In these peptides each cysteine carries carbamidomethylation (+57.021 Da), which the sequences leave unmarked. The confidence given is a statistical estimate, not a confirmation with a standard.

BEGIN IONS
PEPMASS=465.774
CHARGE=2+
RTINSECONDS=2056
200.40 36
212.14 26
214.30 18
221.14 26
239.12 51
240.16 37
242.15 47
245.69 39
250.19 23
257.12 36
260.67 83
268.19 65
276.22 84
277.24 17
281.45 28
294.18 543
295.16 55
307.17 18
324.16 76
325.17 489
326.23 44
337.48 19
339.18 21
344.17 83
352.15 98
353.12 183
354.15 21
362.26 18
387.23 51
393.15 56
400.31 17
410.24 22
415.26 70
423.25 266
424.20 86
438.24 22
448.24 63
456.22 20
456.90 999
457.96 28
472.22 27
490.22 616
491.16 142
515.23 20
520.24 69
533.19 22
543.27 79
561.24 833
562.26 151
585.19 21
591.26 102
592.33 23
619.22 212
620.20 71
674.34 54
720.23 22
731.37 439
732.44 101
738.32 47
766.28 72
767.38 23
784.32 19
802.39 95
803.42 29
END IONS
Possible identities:
1. QAGIAPVFK [confident]
Modifications: none | Elemental formula: C44H71N11O11 | Calculated mass: 929.5335 Da | Bond coverage: 8 of 8 | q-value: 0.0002 | Source protein: Carbamoyl phosphate synthase pyrimidine-specific large chain (pyrAB, P25994) | Location: 512-520 | Protein's organism: Bacillus subtilis | Observed mass: 929.533 Da | Order not shown by the fragments: none
Marked peaks: 239.12 is b3-18; 257.12 is b3; 294.18 is y2; 352.15 is b4-18; 353.12 is b4-17; 354.15 is b4-17+i; 393.15 is y3; 423.25 is b5-18; 456.90 is p-18^2; 472.22 is y4-18; 490.22 is y4; 491.16 is y4+i; 520.24 is b6-18; 543.27 is y5-18; 561.24 is y5; 562.26 is y5+i; 619.22 is b7-18; 674.34 is y6; 731.37 is y7; 732.44 is y7+i; 766.28 is b8-18; 784.32 is b8; 802.39 is y8; 803.42 is y8+i

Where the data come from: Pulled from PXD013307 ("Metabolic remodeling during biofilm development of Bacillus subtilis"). In terms of species, the sample is from Bacillus subtilis subsp. subtilis NCIB 3610 = ATCC 6051 = DSM 10. Recorded for this sample: strain: NCIB 3610; material: pellicle biofilm cells; time: 28 h. The proteins were cleaved with trypsin. Note that fragmentation was by HCD. The fragment scans are low resolution (about ±0.5 m/z).